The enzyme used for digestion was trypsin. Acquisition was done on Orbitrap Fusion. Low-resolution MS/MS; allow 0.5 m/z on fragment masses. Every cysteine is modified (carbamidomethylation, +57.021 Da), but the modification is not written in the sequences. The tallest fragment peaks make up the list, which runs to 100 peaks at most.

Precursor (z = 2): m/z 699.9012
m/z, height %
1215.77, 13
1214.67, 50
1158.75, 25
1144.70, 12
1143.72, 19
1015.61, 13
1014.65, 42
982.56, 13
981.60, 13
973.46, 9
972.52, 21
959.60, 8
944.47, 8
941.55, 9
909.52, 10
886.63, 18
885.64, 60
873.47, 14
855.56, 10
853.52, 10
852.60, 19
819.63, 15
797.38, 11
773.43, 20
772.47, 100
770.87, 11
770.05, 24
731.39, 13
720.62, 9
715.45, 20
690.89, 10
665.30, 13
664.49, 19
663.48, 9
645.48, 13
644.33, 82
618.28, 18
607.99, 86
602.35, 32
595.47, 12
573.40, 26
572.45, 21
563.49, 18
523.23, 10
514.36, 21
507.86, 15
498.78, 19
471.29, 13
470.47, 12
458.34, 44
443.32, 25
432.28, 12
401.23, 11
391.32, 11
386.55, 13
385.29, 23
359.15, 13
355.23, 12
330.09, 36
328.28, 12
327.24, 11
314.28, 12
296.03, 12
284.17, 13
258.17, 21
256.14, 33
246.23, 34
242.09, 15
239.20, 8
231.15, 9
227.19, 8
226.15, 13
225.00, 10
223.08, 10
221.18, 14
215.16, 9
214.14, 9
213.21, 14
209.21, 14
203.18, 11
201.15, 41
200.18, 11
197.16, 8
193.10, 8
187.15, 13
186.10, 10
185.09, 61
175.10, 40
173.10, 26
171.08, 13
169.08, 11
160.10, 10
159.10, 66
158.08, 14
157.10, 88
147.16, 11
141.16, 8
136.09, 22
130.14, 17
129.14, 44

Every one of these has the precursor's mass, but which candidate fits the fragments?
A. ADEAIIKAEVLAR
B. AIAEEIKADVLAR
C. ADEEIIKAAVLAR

Answer: B
The b and y ion matches total 9 for A, 23 for B and 8 for C.

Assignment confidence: almost certain
Matched peaks: 772.47 [y7] | 157.10 [a2 or y1-H2O] | 607.99 [y11(2+)] | 644.33 [y6] | 185.09 [b2] | 885.64 [y8] | 1214.67 [y11] | 458.34 [y4] | 1014.65 [y9] | 175.10 [y1] | 246.23 [y2] | 256.14 [b3] | 573.40 [y5] | 443.32 [y8(2+)] | 385.29 [b4] | 572.45 [y10(2+)] | 514.36 [b5] | 773.43 [y7 13C] | 664.49 [y12(2+)] | 1143.72 [y10] | 886.63 [y8 13C] | 507.86 [y9(2+)] | 359.15 [y3] | 1215.77 [y11 13C] | 645.48 [y6 13C] | 1015.61 [y9 13C] | 1144.70 [y10 13C] | 690.89 [p-H2O(2+)] | 941.55 [b9] | 239.20 [b3-NH3]